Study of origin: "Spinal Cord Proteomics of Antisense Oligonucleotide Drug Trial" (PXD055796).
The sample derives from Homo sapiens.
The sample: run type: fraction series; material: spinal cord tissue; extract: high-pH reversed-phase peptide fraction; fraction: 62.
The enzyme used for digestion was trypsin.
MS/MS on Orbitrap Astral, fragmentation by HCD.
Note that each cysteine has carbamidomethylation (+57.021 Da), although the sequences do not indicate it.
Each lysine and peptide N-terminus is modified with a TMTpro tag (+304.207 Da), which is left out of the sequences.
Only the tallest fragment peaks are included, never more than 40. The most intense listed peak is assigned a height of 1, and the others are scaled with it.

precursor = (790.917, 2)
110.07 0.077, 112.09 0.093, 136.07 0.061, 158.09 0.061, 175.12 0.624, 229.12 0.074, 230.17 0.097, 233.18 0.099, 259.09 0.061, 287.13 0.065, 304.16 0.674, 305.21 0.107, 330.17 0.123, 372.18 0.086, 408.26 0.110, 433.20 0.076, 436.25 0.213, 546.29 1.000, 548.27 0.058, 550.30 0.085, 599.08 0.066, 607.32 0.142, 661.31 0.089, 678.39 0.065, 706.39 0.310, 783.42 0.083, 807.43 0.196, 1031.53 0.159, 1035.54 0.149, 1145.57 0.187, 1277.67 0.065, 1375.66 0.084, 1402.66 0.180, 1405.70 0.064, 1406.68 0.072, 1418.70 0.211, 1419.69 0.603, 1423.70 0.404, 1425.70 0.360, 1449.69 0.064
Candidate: MNGVTLDLEER
Confidence in the match: 99%
Mods: only the fixed ones
Elemental formula: C60[13C]7H114N16[15N]2O23S
Theoretical neutral mass: 1579.8200 Da
Intensity explained: 64%
From protein: Contactin-associated protein-like 2 (CNTNAP2, Q9UHC6)
Location: 942-952
Species: Homo sapiens
Peak labels: 112.09 imm R-NH3; 158.09 y1-NH3; 175.12 y1; 229.12 internal LD; 259.09 internal EE; 287.13 y2-NH3; 304.16 y2; 305.21 cleaved tag; 330.17 internal TLD; 408.26 a1; 433.20 y3; 436.25 b1; 546.29 y4; 550.30 b2; 607.32 b3; 661.31 y5; 678.39 a4; 706.39 b4; 807.43 b5; 1031.53 y9; 1035.54 b7; 1145.57 y10; 1277.67 b9